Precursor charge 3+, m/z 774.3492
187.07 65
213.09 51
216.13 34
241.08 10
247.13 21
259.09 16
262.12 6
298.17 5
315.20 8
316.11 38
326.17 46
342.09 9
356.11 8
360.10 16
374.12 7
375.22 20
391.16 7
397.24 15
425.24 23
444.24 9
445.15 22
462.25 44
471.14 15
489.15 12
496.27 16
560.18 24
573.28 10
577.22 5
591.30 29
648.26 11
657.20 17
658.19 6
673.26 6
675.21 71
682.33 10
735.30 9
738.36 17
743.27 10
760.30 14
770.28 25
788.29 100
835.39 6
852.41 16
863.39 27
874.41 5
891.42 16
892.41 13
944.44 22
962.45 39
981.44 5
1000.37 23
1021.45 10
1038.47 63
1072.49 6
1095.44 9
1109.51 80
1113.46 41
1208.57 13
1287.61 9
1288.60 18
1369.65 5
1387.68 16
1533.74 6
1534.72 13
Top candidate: DAEEDDIPDLVAGENFESKVE, probability 99%
Intensity explained: 78%
Source protein: Nascent polypeptide-associated complex subunit beta (SMACR_02877, A0A8S8ZTW5)
Protein's organism: Sordaria macrospora
Neutral mass: 2320.026 Da
Residues the ladder does not order: D1-A2, P8-D9, G13-E14, V20-E21
Explained peaks: 247.13 -> y2+ | 375.22 -> y3+ | 462.25 -> y4+ | 591.30 -> y5+ | 738.36 -> y6+ | 852.41 -> y7+ | 1038.47 -> y9+ | 1109.51 -> y10+ | 1208.57 -> y11+ | 1533.74 -> y14+ | 187.07 -> b2+ | 316.11 -> b3+ | 445.15 -> b4+ | 560.18 -> b5+ | 675.21 -> b6+ | 788.29 -> b7+ | 1000.37 -> b9+ | 1113.46 -> b10+ | 444.24 -> y4-H2O+ | 573.28 -> y5-H2O+ | 1021.45 -> y9-NH3+ | 657.20 -> b6-H2O+ | 770.28 -> b7-H2O+ | 1095.44 -> b10-H2O+ | 760.30 -> a7+ | 213.09 -> int. PD | 216.13 -> int. SK | 241.08 -> int. EE-H2O | 259.09 -> int. EE | 262.12 -> int. NF | 315.20 -> int. SKV | 326.17 -> int. DIP | 342.09 -> int. EDD-H2O | 356.11 -> int. EED-H2O | 360.10 -> int. EDD | 374.12 -> int. EED | 391.16 -> int. ENF | 425.24 -> int. PDLV | 489.15 -> int. EEDD | 496.27 -> int. PDLVA

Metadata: The sample was sourced from Sordaria macrospora. The peptides come from proteins digested with trypsin.